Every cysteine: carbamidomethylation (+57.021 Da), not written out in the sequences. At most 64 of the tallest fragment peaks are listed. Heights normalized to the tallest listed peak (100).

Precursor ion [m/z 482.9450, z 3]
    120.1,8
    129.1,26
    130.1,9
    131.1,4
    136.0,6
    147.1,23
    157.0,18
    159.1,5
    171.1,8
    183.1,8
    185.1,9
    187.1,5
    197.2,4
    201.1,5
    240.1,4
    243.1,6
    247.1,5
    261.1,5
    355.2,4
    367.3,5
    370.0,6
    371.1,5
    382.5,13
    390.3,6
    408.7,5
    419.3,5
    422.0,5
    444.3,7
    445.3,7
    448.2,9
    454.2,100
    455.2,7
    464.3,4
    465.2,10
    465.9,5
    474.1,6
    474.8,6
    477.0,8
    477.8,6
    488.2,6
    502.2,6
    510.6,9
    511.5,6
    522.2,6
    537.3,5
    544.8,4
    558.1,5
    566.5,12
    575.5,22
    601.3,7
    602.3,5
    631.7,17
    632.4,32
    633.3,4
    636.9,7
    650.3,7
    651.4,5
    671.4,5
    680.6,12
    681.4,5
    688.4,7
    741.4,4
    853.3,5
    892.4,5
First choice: SPIEKELKEFVK
Confidence in the match: very high, 99%
Lower-ranked matches: none found
PTMs: none
Chemical formula: C67H111N15O20
Error: +0.1 ppm
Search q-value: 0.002
Species: Mus musculus
Peak annotations: y1 at 147.1, y4 at 522.2, y5 at 650.3, y6++ at 382.5, y7 at 892.4, y8++ at 510.6, y9++ at 575.5, y10++ at 632.4, y11++ at 680.6, y11+++ at 454.2, b2 at 185.1, y1-H2O at 129.1, y9-H2O++ at 566.5, b5-H2O at 537.3, a2 at 157.0, imm(F) at 120.1

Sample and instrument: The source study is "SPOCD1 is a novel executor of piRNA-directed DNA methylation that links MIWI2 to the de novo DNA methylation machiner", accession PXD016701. The biological source of the sample is Mus musculus. Recorded for this sample: material: foetal testis; time: embryonic day 16.5; genotype: Spocd1 HA-tagged (Spocd1HA/+); treatment: benzonase; extract: anti-HA immunoprecipitation. Proteolysis: trypsin. Run on Orbitrap Fusion Lumos, fragmented with HCD. The fragment scans are low resolution (about ±0.5 m/z).